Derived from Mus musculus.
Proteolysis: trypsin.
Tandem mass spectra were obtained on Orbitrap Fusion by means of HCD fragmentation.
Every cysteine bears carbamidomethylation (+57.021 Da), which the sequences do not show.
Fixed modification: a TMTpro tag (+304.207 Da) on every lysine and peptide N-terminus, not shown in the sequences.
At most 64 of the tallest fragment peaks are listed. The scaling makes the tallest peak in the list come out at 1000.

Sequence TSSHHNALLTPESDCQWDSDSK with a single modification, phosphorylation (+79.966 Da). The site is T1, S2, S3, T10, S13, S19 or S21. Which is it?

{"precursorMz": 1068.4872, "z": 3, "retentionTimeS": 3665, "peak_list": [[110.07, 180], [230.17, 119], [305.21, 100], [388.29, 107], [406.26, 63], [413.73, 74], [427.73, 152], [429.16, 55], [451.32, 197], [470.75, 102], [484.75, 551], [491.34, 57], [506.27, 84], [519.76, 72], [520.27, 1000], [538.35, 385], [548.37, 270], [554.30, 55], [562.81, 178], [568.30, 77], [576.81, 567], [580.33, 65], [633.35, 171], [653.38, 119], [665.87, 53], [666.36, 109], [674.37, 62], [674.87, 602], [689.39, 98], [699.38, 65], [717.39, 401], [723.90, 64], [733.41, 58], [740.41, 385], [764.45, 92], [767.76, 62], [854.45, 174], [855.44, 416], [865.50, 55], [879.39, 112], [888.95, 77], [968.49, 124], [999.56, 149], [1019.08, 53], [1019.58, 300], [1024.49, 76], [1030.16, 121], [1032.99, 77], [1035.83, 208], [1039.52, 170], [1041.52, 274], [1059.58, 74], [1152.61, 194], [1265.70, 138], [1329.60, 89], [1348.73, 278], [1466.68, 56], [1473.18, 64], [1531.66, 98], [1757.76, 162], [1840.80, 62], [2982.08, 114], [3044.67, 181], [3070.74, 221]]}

Take y12^2 at 879.39, y10 at 1531.66 and y12 at 1757.76: this evidence fits T10 and not S13. Looking at b6^2 at 484.75, b7^2 at 520.27 and b8^2 at 576.81, the match is with T10, not with S3. b6^2 at 484.75, b7^2 at 520.27 and b8^2 at 576.81 can be explained by T10 but not by S2. The modification is on T10: TSSHHNALLT[Phospho]PESDCQWDSDSK.

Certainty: very strong, 99%
Peak labels: immonium H = 110.07; intact tag = 305.21; b1 = 406.26; b5^2 = 427.73; internal-PESD = 429.16; y1 = 451.32; b6^2 = 484.75; b7^2 = 520.27; y2 = 538.35; b8-NH3^2 = 568.30; b8^2 = 576.81; b3 = 580.33; b9^2 = 633.35; y3 = 653.38; b10-H3PO4^2 = 674.87; a4 = 689.39; b4-H2O = 699.38; b4 = 717.39; y4 = 740.41; b5 = 854.45; y5 = 855.44; y12^2 = 879.39; b14-H3PO4^2 = 888.95; b6 = 968.49; y6-NH3 = 1024.49; b16-H3PO4^2 = 1032.99; parent-H3PO4^3 = 1035.83; b7 = 1039.52; y6 = 1041.52; b8 = 1152.61; b9 = 1265.70; y8 = 1329.60; b10-H3PO4 = 1348.73; y10 = 1531.66; y12 = 1757.76; y13-H3PO4 = 1840.80